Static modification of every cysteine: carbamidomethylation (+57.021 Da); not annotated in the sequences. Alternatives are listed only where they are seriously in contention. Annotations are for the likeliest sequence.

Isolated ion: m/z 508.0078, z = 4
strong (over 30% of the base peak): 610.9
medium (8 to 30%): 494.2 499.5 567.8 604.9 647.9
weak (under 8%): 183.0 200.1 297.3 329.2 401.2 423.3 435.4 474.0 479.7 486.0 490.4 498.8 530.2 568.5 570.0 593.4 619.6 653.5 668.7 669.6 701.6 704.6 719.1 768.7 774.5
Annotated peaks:
423.3  y3
494.2  y4
593.4  y5
530.2  y13(3+)
567.8  y14(3+)
610.9  y15(3+)
653.5  y16(3+)
200.1  b2
669.6  b11(2+)
719.1  b12(2+)
604.9  y15-H2O(3+)
Rank 1: AQEIEQETRHDVVAFTR
Estimated confidence: 99%
Modifications: none
Elemental formula: C86H137N27O30
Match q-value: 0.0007
Source protein: Adenylosuccinate lyase (purB, Q99SX9)
Position in protein: 59-75
Residues whose order the peaks leave open: E5-D11, F15-R17

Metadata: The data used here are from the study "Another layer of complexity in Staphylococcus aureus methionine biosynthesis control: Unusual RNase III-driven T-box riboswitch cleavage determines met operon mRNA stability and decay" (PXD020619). Derived from Staphylococcus aureus subsp. aureus str. Newman. Sample details: strain: Newman; material: cells; medium: chemically defined medium without methionine; treatment: methionine addition after methionine deprivation; dose: 10 mM methionine. The peptides come from proteins digested with trypsin. Low-resolution MS/MS; allow 0.5 m/z on fragment masses.